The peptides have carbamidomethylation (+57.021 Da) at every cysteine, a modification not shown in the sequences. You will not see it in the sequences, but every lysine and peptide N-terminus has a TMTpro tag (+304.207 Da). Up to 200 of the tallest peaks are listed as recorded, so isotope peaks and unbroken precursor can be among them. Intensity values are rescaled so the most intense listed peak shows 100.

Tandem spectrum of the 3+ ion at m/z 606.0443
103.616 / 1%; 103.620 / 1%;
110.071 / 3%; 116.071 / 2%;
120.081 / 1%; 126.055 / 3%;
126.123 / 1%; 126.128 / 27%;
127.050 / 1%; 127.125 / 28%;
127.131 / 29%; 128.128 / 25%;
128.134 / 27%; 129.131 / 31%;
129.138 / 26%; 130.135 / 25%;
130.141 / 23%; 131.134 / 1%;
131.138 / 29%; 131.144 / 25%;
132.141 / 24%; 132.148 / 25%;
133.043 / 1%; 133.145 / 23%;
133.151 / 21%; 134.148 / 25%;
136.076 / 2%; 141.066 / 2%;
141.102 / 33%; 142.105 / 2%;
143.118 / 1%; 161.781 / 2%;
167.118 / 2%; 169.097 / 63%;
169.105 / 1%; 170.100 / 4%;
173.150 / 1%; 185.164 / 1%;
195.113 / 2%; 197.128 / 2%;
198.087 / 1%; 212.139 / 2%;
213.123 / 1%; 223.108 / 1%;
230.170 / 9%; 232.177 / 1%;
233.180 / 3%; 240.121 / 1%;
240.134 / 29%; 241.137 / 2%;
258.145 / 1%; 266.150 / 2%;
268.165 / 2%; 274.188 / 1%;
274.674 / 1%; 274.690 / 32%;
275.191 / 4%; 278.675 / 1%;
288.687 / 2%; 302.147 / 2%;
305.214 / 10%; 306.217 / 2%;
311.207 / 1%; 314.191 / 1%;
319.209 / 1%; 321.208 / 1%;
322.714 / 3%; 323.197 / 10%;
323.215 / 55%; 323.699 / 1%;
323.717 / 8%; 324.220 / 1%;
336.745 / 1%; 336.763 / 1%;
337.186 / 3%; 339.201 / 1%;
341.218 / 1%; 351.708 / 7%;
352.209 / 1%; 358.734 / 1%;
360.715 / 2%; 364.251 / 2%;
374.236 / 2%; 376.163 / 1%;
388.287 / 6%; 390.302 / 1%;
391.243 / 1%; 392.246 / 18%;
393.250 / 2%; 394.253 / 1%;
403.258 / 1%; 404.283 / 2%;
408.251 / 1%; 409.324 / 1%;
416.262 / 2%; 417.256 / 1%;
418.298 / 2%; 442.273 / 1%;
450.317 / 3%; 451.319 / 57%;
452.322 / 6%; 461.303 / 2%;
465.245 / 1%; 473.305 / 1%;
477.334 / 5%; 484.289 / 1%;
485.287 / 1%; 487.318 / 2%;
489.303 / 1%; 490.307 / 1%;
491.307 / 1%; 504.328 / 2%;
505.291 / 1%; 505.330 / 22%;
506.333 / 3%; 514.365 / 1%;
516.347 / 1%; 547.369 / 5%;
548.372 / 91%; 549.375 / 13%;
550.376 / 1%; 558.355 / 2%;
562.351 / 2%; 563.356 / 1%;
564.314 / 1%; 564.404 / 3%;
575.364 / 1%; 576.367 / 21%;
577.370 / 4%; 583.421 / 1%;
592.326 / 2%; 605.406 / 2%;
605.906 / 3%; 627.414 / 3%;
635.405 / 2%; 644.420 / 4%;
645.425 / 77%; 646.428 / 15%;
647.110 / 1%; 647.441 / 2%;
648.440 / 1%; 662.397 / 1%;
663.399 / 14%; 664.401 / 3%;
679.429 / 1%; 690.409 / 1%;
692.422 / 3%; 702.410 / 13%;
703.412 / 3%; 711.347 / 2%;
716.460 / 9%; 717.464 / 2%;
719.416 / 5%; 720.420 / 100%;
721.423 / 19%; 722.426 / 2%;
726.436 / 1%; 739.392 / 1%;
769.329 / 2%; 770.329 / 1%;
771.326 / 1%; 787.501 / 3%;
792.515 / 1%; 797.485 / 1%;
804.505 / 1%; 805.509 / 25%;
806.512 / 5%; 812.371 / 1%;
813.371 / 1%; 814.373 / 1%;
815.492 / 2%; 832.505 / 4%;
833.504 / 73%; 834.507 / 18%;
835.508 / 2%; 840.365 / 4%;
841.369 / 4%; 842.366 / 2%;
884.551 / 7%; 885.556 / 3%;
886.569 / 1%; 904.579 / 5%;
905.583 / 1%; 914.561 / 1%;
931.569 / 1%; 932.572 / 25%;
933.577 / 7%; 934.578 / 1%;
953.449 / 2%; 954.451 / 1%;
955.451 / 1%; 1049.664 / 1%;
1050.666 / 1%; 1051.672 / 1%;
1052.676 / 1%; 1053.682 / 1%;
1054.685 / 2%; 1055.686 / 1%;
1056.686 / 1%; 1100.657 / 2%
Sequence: SLASGLVPAAPPK 0.99
Calculated monoisotopic mass: 1815.1115 Da
Intensity explained: 87%
Bond coverage: 12 of 12
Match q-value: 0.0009
Source protein: Microtubule-associated protein 4 (MAP4, P27816)
Precursor neutral mass: 1815.111 Da
Order not shown by the fragments: none
What each peak is: [(451.319, "y1"), (548.372, "y2"), (274.690, "y2 2+"), (645.425, "y3"), (323.215, "y3 2+"), (716.460, "y4"), (358.734, "y4 2+"), (787.501, "y5"), (884.551, "y6"), (392.246, "b1"), (505.330, "b2"), (576.367, "b3"), (663.399, "b4"), (720.420, "b5"), (833.504, "b6"), (932.572, "b7"), (1100.657, "b9"), (627.414, "y3-H2O"), (487.318, "b2-H2O"), (558.355, "b3-H2O"), (702.410, "b5-H2O"), (815.492, "b6-H2O"), (914.561, "b7-H2O"), (364.251, "a1"), (477.334, "a2"), (635.405, "a4"), (692.422, "a5"), (805.509, "a6"), (904.579, "a7"), (141.102, "PA-CO internal"), (167.118, "PP-CO internal"), (169.097, "PA internal"), (195.113, "PP internal"), (197.128, "VP internal"), (240.134, "PAA internal"), (258.145, "SGL internal"), (266.150, "APP internal"), (268.165, "VPA internal"), (337.186, "PAAP internal"), (339.201, "VPAA internal"), (305.214, "cleaved tag"), (126.123, "tag reporter"), (126.128, "tag reporter"), (127.125, "tag reporter"), (127.131, "tag reporter"), (128.128, "tag reporter"), (128.134, "tag reporter"), (129.131, "tag reporter"), (129.138, "tag reporter"), (130.135, "tag reporter"), (130.141, "tag reporter"), (131.134, "tag reporter"), (131.138, "tag reporter"), (131.144, "tag reporter"), (132.141, "tag reporter"), (132.148, "tag reporter"), (133.145, "tag reporter"), (133.151, "tag reporter"), (134.148, "tag reporter"), (142.105, "PA-CO internal M+1"), (170.100, "PA internal M+1"), (241.137, "PAA internal M+1"), (275.191, "y2 2+ M+1"), (306.217, "cleaved tag M+1"), (323.717, "y3 2+ M+1"), (324.220, "y3 2+ M+2"), (393.250, "b1 M+1"), (394.253, "b1 M+2"), (452.322, "y1 M+1"), (506.333, "b2 M+1"), (549.375, "y2 M+1"), (550.376, "y2 M+2"), (577.370, "b3 M+1"), (646.428, "y3 M+1"), (664.401, "b4 M+1"), (703.412, "b5-H2O M+1"), (717.464, "y4 M+1"), (721.423, "b5 M+1"), (722.426, "b5 M+2"), (806.512, "a6 M+1"), (834.507, "b6 M+1"), (835.508, "b6 M+2"), (885.556, "y6 M+1"), (905.583, "a7 M+1"), (933.577, "b7 M+1"), (934.578, "b7 M+2")]

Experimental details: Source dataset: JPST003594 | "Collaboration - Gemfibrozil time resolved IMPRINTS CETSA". The sample analysed here came from Homo sapiens. The sample: strain: PC3; fraction: 17. Protein digestion was performed with trypsin. These are HCD spectra acquired on Q Exactive.